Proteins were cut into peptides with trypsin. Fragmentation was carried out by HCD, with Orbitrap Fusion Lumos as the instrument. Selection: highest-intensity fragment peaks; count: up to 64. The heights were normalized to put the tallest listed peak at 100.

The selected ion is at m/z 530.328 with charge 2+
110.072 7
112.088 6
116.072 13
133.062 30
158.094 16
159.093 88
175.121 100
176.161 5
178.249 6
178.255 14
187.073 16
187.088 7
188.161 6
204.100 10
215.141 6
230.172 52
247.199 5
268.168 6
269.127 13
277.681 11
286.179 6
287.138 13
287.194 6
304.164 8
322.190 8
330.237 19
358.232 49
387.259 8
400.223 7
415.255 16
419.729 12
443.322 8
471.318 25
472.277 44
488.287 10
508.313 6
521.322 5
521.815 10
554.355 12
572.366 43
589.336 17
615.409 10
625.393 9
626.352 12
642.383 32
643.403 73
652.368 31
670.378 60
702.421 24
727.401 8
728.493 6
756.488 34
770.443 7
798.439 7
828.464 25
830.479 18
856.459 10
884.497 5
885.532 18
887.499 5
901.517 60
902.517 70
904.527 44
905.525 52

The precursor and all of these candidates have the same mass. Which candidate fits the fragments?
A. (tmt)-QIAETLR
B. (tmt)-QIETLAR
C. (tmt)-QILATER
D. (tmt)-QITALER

Answer: D
b and y ion matches: 6 for A, 6 for B, 8 for C and 11 for D.

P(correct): 98%
Interpreted peaks: imm. R-NH3 (112.088) | y1-NH3 (158.094) | y1 (175.121) | intact tag (230.172) | internal-ITA-H2O (268.168) | internal-ITA (286.179) | y2-NH3 (287.138) | y2 (304.164) | a1 (330.237) | b1 (358.232) | y3-NH3 (400.223) | a2 (443.322) | b2 (471.318) | y4 (488.287) | prec-H2O++ (521.322) | prec-NH3++ (521.815) | b3-H2O (554.355) | b3 (572.366) | y5 (589.336) | a4 (615.409) | b4-H2O (625.393) | b4 (643.403) | y6 (702.421) | a5 (728.493) | b5 (756.488) | b6 (885.532)